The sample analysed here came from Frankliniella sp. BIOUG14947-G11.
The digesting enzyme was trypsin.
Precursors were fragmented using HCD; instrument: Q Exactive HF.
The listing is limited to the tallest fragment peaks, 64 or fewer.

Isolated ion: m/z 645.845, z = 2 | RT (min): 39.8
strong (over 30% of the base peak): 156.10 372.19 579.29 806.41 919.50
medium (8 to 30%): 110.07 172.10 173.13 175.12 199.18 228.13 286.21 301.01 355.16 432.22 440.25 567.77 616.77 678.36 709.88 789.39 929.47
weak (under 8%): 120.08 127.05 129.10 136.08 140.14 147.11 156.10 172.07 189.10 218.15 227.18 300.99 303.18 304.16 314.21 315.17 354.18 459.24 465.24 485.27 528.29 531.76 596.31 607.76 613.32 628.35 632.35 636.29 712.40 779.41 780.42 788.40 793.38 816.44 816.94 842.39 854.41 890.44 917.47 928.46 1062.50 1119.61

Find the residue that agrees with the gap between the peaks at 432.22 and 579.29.
That is a gap of 147.07, so it matches phenylalanine (F) (residue mass 147.07).

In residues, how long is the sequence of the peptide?
The peptide has 10 residues.

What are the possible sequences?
{"GNK(+72.02)IQVFQER": 0.90}

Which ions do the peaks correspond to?
| m/z | ion |
|---|---|
| 175.12 | y1 |
| 304.16 | y2 |
| 432.22 | y3 |
| 579.29 | y4 |
| 678.36 | y5 |
| 806.41 | y6 |
| 919.50 | y7 |
| 1119.61 | y8 |
| 172.07 | b2 |
| 372.19 | b3 |
| 485.27 | b4 |
| 712.40 | b6 |
| 788.40 | y6-H2O |
| 789.39 | y6-NH3 |
| 354.18 | b3-H2O |
| 355.16 | b3-NH3 |
| 596.31 | b5-NH3 |
| 228.13 | QV internal |
| 286.21 | K(+72.02)I-CO internal |
| 314.21 | K(+72.02)I internal |
| 315.17 | NK(+72.02) internal |
| 120.08 | imm. F |

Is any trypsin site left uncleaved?
No, none.